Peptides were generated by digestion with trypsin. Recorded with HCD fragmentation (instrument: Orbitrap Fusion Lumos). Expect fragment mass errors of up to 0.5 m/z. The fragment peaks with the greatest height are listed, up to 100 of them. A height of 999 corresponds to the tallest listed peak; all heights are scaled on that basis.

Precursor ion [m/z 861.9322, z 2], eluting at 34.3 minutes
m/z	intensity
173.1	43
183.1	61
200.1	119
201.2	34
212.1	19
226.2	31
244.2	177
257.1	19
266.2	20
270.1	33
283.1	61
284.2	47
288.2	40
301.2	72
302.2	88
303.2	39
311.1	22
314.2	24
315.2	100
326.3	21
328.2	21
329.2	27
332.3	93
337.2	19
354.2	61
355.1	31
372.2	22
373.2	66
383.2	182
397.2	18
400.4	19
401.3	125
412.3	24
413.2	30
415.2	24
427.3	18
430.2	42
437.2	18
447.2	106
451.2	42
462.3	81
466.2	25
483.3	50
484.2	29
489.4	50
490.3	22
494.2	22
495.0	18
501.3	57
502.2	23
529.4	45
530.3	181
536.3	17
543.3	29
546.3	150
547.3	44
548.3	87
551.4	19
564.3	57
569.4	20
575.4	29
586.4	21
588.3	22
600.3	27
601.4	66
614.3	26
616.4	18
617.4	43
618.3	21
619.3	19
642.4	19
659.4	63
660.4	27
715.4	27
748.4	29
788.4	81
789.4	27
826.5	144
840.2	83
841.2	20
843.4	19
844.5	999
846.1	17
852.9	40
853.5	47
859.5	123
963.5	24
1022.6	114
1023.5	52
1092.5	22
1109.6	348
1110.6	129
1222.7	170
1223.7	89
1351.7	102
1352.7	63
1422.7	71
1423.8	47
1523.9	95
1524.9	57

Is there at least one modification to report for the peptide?
No, nothing to report.

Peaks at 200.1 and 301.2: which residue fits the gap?
Delta = 101.1; match: threonine (T) (residue mass 101.0).

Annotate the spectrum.
mz,ion
332.3,y3
447.2,y4
546.3,y5
659.4,y6
788.4,y7
859.5,y8
1022.6,y9
1109.6,y10
1222.7,y11
1351.7,y12
1422.7,y13
1523.9,y14
826.5,y15++
200.1,b2
301.2,b3
372.2,b4
501.3,b5
614.3,b6
314.2,y3-H2O
315.2,y3-NH3
529.4,y5-NH3
642.4,y6-NH3
1092.5,y10-NH3
183.1,b2-NH3
283.1,b3-H2O
354.2,b4-H2O
483.3,b5-H2O
586.4,a6
502.2,b5 iso1
547.3,y5 iso1
660.4,y6 iso1
789.4,y7 iso1
1023.5,y9 iso1
1110.6,y10 iso1
1223.7,y11 iso1
1352.7,y12 iso1
1423.8,y13 iso1
1524.9,y14 iso1

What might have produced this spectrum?
1) AQTAEISYAEIVDNAK: firm, 99%

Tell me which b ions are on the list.
b2, b3, b4, b5 and b6.

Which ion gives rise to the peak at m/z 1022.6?
Ion y9 is the peak at m/z 1022.6: the last 9 residues (YAEIVDNAK), charge 1+.